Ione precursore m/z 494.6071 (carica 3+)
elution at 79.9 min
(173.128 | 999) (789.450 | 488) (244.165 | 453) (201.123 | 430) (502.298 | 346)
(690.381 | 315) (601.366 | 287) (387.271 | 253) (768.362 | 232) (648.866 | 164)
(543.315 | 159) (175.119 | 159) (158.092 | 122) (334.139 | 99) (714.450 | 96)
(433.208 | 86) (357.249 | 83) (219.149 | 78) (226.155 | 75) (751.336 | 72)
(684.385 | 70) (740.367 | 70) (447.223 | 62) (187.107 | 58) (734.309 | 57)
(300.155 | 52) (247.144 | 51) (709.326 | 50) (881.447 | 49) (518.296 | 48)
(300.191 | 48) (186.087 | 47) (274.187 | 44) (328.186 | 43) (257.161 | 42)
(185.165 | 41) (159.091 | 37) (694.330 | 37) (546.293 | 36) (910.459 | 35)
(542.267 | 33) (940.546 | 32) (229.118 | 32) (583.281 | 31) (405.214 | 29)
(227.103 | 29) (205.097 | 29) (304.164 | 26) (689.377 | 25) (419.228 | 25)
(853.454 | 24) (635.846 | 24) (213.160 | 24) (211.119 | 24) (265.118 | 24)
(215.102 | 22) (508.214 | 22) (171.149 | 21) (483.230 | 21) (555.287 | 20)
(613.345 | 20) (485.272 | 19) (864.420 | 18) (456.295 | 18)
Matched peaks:
175.119 → y1+
274.187 → y2+
387.271 → y3+
502.298 → y4+
601.366 → y5+
714.450 → y6+
940.546 → y8+
613.345 → y10++
648.866 → y11++
684.385 → y12++
186.087 → b2+
542.267 → b5+
768.362 → b7+
881.447 → b8+
257.161 → y2-NH3+
485.272 → y4-NH3+
751.336 → b7-NH3+
864.420 → b8-NH3+
158.092 → a2+
740.367 → a7+
853.454 → a8+
328.186 → internal IVD
Top hit: NAAREPEIVDLVR
Posterior probability: 0.99
Modifications: none
Elemental formula: C63H108N20O21
Share of listed intensity explained: 34%
Backbone bonds with an ion: 10 of 12
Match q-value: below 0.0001
Species: Ruegeria pomeroyi
Observed mass: 1480.799 Da
Order not shown by the fragments: R4-E5, P6-E7

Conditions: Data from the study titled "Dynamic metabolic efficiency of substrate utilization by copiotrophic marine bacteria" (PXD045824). Species listed for the study: Alteromonas macleodii and Ruegeria pomeroyi DSS-3. Two copiotrophic marine bacteria, Ruegeria pomeroyi DSS-3 and Alteromonas macleodii MIT1002, were grown in batch culture on glucose, acetate, or both at equal carbon equivalents. Growth, uptake, respiration and gene and protein expression were followed through the growth cycle to understand determinants of bacterial growth and carbon use efficiency. Proteomes of biological triplicates were measured by label-free LC-MS/MS. The sample: strain: DSS-3; material: cells; medium: glucose + acetate. The peptides come from proteins digested with trypsin. Instrument of acquisition: Orbitrap Fusion.